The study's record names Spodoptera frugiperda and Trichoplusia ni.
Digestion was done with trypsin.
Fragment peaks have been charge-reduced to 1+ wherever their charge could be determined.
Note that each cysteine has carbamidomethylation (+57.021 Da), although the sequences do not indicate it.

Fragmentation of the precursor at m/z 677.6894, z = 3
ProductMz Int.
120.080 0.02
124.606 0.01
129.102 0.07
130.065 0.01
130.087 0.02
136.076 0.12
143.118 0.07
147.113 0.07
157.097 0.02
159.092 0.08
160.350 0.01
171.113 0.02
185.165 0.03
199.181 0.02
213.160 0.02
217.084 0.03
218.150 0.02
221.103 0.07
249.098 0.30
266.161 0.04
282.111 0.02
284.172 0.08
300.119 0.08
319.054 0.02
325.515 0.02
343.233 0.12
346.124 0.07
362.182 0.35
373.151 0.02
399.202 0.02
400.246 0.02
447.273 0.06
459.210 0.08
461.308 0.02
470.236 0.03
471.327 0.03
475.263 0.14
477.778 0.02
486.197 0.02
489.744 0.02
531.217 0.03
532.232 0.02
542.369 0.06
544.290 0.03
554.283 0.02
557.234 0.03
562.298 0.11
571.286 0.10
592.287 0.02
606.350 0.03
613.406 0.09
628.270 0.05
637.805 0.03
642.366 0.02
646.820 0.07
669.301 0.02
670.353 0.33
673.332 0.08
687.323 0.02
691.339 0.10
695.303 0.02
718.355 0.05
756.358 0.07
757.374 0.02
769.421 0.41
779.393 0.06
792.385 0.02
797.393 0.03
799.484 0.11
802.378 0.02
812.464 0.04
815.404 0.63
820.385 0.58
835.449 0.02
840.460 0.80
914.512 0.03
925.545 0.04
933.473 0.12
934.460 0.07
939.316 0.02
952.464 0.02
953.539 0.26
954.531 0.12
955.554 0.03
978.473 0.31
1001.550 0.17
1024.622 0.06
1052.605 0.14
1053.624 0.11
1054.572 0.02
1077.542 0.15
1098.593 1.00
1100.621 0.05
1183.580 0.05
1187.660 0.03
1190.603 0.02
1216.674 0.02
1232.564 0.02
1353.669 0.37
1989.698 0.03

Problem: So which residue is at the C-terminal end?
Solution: K, that is, lysine.

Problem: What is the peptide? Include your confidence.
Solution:
1) (-17.03)-QHLLSEELPSDWAAKPVK, 0.99

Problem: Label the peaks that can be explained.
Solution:
147.113 → y1 +K
343.233 → y3 +PV
471.327 → y4 +K
542.369 → y5 +A
613.406 → y6 +A
799.484 → y7 +W
400.246 → y7^2+
914.512 → y8 +D
1001.550 → y9 +S
1098.593 → y10 +P
606.350 → y11^2+ +L
835.449 → y15^2+
249.098 → b2 +(-17.03)-QH
362.182 → b3 +L
475.263 → b4 +L
562.298 → b5 +S
691.339 → b6 +E
820.385 → b7 +E
933.473 → b8 +L
1232.564 → b11 +PSD
129.102 → y1-18
130.087 → y1-17
544.290 → b5-18
673.332 → b6-18
802.378 → b7-18
934.460 → b17-17^2+
221.103 → a2
447.273 → a4
792.385 → a7
282.111 → int(PSD-18)
300.119 → int(PSD)
346.124 → int(SEE)
373.151 → int(DWA)
459.210 → int(LSEE)
486.197 → int(PSDW)
557.234 → int(PSDWA)
628.270 → int(PSDWAA)
159.092 → Imm-W

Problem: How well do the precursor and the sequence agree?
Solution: The computed m/z is 677.6897; the error is therefore -0.5 ppm.

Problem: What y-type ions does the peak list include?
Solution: y1, y3, y4, y5, y6, y7, y8, y9, y10, y11 and y15.